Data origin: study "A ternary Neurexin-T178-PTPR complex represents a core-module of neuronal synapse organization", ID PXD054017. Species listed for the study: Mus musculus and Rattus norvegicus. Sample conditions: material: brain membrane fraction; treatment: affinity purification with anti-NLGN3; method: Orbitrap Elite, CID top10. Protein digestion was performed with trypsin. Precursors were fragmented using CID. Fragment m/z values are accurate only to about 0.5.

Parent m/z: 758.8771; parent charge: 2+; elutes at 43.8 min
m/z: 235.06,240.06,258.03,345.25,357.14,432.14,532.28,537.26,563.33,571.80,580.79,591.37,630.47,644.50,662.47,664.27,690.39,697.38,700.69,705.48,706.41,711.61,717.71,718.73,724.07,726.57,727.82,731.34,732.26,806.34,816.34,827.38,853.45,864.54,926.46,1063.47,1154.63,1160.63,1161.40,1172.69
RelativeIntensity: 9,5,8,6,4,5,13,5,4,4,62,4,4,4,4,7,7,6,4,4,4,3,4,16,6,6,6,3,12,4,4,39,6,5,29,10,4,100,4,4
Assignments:
1160.63  y(10)
580.79  y(10)²⁺
827.38  y(7)
926.46  y(8)
532.28  y(9)²⁺
1063.47  y(9)
258.03  b(2)
690.39  b(6)
664.27  y(6)
853.45  b(7)
345.25  y(3)
240.06  b(2)-H2O
432.14  y(4)
630.47  y(11)²⁺
591.37  b(5)
357.14  b(3)
571.80  y(10)-H2O²⁺
1154.63  b(10)-H2O
Call: (+27.99)-TQVPHVYTMSPTK
Est. probability: 70%
Lower-ranked matches: T(+27.99)QVPHVYTMSPTK (confidence 15%)
The site of the modification is ambiguous.
Measured neutral mass: 1515.740 Da